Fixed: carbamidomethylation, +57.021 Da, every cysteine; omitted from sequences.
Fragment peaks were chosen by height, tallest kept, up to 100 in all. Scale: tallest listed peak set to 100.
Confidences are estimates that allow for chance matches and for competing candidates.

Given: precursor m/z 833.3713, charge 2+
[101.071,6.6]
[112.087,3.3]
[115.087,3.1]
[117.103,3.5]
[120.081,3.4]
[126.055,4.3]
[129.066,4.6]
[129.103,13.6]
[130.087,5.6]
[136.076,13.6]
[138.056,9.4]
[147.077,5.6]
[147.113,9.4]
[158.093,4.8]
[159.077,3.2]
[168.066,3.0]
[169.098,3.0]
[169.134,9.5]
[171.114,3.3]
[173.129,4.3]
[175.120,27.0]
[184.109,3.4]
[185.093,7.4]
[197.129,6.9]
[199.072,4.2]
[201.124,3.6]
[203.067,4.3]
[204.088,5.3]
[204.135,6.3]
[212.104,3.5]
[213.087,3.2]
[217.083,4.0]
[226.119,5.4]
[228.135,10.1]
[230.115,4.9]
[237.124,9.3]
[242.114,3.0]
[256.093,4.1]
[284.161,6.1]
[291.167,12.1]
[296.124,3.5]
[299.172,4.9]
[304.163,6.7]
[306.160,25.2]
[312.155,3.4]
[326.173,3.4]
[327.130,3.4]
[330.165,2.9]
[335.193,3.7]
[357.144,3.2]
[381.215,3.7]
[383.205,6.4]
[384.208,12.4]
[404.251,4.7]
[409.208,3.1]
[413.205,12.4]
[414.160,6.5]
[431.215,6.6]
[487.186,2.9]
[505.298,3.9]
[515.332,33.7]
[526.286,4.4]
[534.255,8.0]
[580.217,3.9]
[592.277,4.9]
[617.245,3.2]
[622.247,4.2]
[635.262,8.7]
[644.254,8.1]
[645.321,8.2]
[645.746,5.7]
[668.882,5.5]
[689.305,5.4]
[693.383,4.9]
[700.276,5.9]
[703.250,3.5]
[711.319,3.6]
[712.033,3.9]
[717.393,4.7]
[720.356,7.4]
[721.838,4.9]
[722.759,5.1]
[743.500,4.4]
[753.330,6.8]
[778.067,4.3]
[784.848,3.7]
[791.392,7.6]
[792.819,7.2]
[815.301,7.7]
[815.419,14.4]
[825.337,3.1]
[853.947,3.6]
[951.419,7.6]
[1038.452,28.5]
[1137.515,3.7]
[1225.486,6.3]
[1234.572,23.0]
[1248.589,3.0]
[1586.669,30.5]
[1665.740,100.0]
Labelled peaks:
- 1665.740: precursor
- 1038.452: y9
- 175.120: y1
- 1234.572: y11
- 534.255: y4
- 791.392: y7
- 951.419: y8
- 720.356: y6
- 304.163: y2
- 101.071: a2
- 414.160: b5-H2O
- 230.115: b3
- 158.093: y1-NH3
- 129.066: b2
- 1137.515: y10
- 212.104: b3-H2O
- 327.130: b4-H2O
- 112.087: R-NH3 immonium
Proposed peptide: AGTDSPVSCASVTEER
Confidence: confident
PTMs: only the fixed ones
Molecular formula: C65H108N20O29S
Monoisotopic mass: 1664.7312 Da
Cleavages seen: 11 of 15
Taxon: Homo sapiens

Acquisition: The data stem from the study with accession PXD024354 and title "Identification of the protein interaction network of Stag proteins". The sample was prepared from Homo sapiens. The study maps chromatin-bound STAG1 (SA1) interaction partners in HCT116 cells with and without acute auxin-induced RAD21 (cohesin) degradation. SA1 immunoprecipitations from untreated, auxin-treated, control siRNA and SA1 siRNA cells, plus IgG mock pulldowns, were compared by label-free quantification in three biological replicates. Conditions of this sample: strain: HCT116 RAD21-mAID-mClover OsTIR1; material: chromatin-bound protein immunoprecipitate. Proteolysis was carried out with trypsin. MS instrument: Q Exactive. The peak lists were processed by MaxQuant, which moves fragments of known charge to their 1+ m/z.